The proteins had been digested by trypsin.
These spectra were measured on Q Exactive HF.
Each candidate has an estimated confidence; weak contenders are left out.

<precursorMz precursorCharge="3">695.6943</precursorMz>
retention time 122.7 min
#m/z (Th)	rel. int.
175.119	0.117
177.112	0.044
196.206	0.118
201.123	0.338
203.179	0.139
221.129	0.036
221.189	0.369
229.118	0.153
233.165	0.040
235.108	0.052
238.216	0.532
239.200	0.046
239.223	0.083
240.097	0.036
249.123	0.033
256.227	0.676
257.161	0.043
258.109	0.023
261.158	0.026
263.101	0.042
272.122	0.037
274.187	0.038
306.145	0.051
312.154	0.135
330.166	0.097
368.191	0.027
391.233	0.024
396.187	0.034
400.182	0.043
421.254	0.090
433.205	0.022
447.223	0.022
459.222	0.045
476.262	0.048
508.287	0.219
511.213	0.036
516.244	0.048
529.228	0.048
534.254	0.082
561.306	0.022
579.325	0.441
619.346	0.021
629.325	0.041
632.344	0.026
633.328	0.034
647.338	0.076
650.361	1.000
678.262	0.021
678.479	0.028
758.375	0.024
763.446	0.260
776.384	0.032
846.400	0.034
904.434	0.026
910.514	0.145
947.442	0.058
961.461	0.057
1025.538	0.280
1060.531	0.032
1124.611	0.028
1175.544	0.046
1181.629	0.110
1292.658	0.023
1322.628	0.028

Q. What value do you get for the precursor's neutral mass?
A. Subtract 1.00728 from the m/z and multiply the result by 3: 2084.061 Da.

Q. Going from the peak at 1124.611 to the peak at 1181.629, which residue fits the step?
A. The gap amounts to 57.018; the matching residue is glycine (G) at residue mass 57.021.

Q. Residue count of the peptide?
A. It has 19 residues.

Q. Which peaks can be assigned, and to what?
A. 175.119 [y1 +R], 274.187 [y2 +V], 421.254 [y3 +F], 508.287 [y4 +S], 579.325 [y5 +A], 650.361 [y6 +A], 763.446 [y7 +I], 910.514 [y8 +F], 1025.538 [y9 +D], 1124.611 [y10 +V], 1181.629 [y11 +G], 229.118 [b2 +DI], 330.166 [b3 +T], 534.254 [b5 +FG], 647.338 [b6 +I], 776.384 [b7 +E], 904.434 [b8 +Q], 961.461 [b9 +G], 1060.531 [b10 +V], 1322.628 [b12 +DF], 257.161 [y2-NH3], 1292.658 [y12-NH3], 312.154 [b3-H2O], 459.222 [b4-H2O], 516.244 [b5-H2O], 629.325 [b6-H2O], 758.375 [b7-H2O], 201.123 [a2], 619.346 [a6], 221.129 [int TF-CO], 233.165 [int FI-CO], 235.108 [int SF], 240.097 [int EQ-H2O], 249.123 [int TF], 258.109 [int EQ], 261.158 [int FI], 263.101 [int DF], 272.122 [int GVD], 306.145 [int TFG], 400.182 [int QGVD], 447.223 [int FGIE]

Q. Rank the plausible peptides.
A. DITFGIEQGVDFIAASFVR - 99%

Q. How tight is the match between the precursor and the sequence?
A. From the calculated m/z, 695.6932, an error of +1.5 ppm follows.

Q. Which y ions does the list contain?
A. y1, y2, y3, y4, y5, y6, y7, y8, y9, y10 and y11.